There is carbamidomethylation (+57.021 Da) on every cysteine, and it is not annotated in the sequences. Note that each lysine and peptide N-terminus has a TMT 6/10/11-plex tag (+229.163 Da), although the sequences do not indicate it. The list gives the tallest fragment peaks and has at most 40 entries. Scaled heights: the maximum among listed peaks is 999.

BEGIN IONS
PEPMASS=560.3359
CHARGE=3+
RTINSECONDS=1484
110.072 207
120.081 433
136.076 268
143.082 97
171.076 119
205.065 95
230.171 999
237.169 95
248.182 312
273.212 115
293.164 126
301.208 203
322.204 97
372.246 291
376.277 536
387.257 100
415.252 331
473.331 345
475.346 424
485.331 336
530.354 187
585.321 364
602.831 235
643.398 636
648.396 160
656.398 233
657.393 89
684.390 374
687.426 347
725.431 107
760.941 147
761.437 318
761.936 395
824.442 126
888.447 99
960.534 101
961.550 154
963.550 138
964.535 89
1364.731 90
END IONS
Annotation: 376.277 is y1 +K; 475.346 is y2 +V; 687.426 is y4 +PD; 301.208 is b1 +A; 372.246 is b2 +A; 485.331 is b3 +I; 648.396 is b4 +Y; 602.831 is b9++; 273.212 is a1; 136.076 is Y immonium; 230.171 is cleaved tag
Candidates, best first:
  AAIYSTRPDVK | 99%
Molecular formula: C70[13C]8H129N17[15N]2O21
Monoisotopic mass: 1677.9820 Da
Error: +2.3 ppm
Bonds covered: 7 of 10
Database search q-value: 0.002
Taxon: Homo sapiens
Observed mass: 1677.986 Da
Cleavage: one end was not made by the enzyme
Residues whose order the peaks leave open: S5-R7, P8-D9

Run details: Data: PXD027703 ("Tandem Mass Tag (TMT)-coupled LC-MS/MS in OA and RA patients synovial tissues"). The sample derives from Homo sapiens. Conditions of this sample: run type: fraction series; material: synovial tissue; mixed groups: rheumatoid arthritis pools and osteoarthritis pools; extract: high pH reversed-phase peptide fraction. The peptides come from proteins digested with trypsin. The measurements used Q Exactive as the mass spectrometer and HCD for fragmentation.